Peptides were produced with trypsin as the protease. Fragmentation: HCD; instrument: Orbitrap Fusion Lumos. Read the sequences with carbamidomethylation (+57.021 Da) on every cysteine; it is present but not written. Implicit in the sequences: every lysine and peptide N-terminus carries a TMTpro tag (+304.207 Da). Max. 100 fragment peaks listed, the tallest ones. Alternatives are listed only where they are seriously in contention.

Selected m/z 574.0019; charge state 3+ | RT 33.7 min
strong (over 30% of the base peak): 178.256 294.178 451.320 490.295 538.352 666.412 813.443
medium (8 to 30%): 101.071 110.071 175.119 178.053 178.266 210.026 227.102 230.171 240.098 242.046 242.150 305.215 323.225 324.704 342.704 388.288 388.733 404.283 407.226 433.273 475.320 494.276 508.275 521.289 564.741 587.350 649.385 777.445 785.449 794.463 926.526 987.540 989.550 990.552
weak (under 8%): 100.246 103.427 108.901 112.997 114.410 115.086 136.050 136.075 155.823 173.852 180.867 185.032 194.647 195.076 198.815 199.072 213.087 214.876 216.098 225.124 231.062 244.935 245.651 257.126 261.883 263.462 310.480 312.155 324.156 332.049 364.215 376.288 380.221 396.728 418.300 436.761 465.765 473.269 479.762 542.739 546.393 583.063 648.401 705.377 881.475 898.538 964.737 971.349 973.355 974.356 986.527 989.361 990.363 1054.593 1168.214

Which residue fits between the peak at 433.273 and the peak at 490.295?
Observed difference: 57.022. Matching residue: glycine (G). Residue mass: 57.021.

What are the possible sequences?
QGPPELQQSK - 0.99

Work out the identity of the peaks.
101.071 → imm Q
216.098 → internal QS
227.102 → internal PE
242.150 → internal LQ
257.126 → internal QQ
305.215 → cleaved tag
324.156 → internal PPE
324.704 → y3-H2O²⁺
388.733 → y4-H2O²⁺
433.273 → b1
451.320 → y1
473.269 → b2-NH3
490.295 → b2
538.352 → y2
587.350 → b3
648.401 → y3-H2O
649.385 → y3-NH3
666.412 → y3
777.445 → y4-NH3
785.449 → a5
794.463 → y4
813.443 → b5
898.538 → a6
926.526 → b6
1054.593 → b7

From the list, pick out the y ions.
y1, y2, y3 and y4.

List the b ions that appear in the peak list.
b1, b2, b3, b5, b6 and b7.

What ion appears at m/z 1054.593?
The identity of the m/z 1054.593 peak is b7: the first 7 residues (QGPPELQ), charge 1+.

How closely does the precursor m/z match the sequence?
Since the calculated m/z is 574.0010, the error works out to +1.5 ppm.